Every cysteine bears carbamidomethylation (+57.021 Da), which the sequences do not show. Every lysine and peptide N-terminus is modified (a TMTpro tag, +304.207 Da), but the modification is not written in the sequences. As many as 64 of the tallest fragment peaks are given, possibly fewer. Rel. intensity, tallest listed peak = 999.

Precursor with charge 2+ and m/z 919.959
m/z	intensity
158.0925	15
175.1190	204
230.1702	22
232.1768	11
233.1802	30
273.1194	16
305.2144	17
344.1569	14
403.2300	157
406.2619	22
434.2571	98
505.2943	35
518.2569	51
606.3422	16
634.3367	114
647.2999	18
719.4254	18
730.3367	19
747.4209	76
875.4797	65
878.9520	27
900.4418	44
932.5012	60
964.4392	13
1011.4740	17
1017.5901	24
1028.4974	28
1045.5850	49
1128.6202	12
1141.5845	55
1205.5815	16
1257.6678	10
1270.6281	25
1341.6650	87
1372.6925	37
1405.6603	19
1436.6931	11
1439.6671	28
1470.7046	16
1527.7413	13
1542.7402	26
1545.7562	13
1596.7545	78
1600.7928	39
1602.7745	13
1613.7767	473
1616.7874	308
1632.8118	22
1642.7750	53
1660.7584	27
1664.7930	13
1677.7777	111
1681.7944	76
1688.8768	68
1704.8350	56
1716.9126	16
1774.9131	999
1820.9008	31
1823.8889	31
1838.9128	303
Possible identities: {"EAEIQGLM(+15.99)EDLDR": 0.99}
Modified residues: oxidation on M8
Formula: C70[13C]7H128N18[15N]2O29S
Monoisotopic mass: 1837.9052 Da
Matched intensity: 41%
Bonds covered: 11 of 12
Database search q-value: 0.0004
Protein: Protein S100 (S100A6, A0A9F2NIU9)
Protein positions: 50-62
Species: Python bivittatus
Order taken from the database: L11-D12
Annotated peaks: y1-NH3 (158.0925), y1 (175.1190), y2-NH3 (273.1194), tag ion (305.2144), y3 (403.2300), a1 (406.2619), b1 (434.2571), b2 (505.2943), y4 (518.2569), a3 (606.3422), b3 (634.3367), y5 (647.2999), a4 (719.4254), y6-CH4SO (730.3367), b4 (747.4209), b5 (875.4797), y8-CH4SO (900.4418), b6 (932.5012), y8 (964.4392), a7 (1017.5901), y9-CH4SO (1028.4974), b7 (1045.5850), b8-CH4SO (1128.6202), y10-CH4SO (1141.5845), y10 (1205.5815), b9-CH4SO (1257.6678), y11-CH4SO (1270.6281), y12-CH4SO (1341.6650), b10-CH4SO (1372.6925), y12 (1405.6603), b10 (1436.6931), b12-CH4SO (1600.7928), b12 (1664.7930), precursor (1838.9128)

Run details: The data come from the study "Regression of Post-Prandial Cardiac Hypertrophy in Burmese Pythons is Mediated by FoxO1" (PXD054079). The sample is from Python bivittatus. Conditions of this sample: material: heart ventricle tissue; mixed: pooled feeding timepoints (TMT multiplex). Proteolytic enzyme: trypsin. The mass spectrometer was Q Exactive HF-X. Charge deconvolution was applied to those fragments whose charge was readable.